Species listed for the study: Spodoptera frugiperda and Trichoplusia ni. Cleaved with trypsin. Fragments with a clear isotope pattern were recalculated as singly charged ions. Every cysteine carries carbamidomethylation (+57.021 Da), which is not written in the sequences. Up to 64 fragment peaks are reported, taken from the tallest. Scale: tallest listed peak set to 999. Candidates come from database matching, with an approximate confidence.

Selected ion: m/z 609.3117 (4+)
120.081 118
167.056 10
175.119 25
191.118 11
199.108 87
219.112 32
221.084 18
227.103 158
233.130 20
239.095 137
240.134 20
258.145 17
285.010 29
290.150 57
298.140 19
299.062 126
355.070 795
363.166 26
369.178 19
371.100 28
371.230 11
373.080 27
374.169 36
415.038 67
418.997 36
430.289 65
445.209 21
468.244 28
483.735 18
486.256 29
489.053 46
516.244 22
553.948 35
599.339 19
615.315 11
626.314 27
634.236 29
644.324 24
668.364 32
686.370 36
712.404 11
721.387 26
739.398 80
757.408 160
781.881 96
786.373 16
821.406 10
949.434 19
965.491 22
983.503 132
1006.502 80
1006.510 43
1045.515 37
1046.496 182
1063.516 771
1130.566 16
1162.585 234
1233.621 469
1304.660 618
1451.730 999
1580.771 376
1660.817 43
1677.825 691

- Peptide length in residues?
  Number of residues: 21.

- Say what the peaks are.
  175.119 -> y1; 430.289 -> y3; 483.735 -> y7++; 1063.516 -> y8; 1162.585 -> y9; 1233.621 -> y10; 1304.660 -> y11; 1451.730 -> y12; 1580.771 -> y13; 1677.825 -> y14; 258.145 -> b2; 371.230 -> b3; 486.256 -> b4; 599.339 -> b5; 686.370 -> b6; 757.408 -> b7; 983.503 -> b9; 1130.566 -> b10; 786.373 -> y6-NH3; 949.434 -> y7-NH3; 1045.515 -> y8-H2O; 1046.496 -> y8-NH3; 644.324 -> y11-NH3++; 781.881 -> y13-H2O++; 240.134 -> b2-H2O; 468.244 -> b4-H2O; 668.364 -> b6-H2O; 739.398 -> b7-H2O; 965.491 -> b9-H2O; 191.118 -> internal-FA-CO; 199.108 -> internal-PE-CO; 219.112 -> internal-FA; 227.103 -> internal-PE; 290.150 -> internal-FAA; 298.140 -> internal-APE; 374.169 -> internal-PEF; 445.209 -> internal-APEF; 516.244 -> internal-PEFAA; 615.315 -> internal-PEFAAV; 634.236 -> internal-PYEED; 120.081 -> immonium F

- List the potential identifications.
    EKLDLSAPEFAAVPYEEDRVR, probability 99%

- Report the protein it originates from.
  Pre-mRNA-processing factor 40 homolog A isoform X1 (LOC113497376, A0A7E5VX70, Trichoplusia ni), residues 641 to 661.

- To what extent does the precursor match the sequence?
  0.0 ppm, based on a calculated m/z of 609.3117.

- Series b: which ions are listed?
  b2, b3, b4, b5, b6, b7, b9 and b10.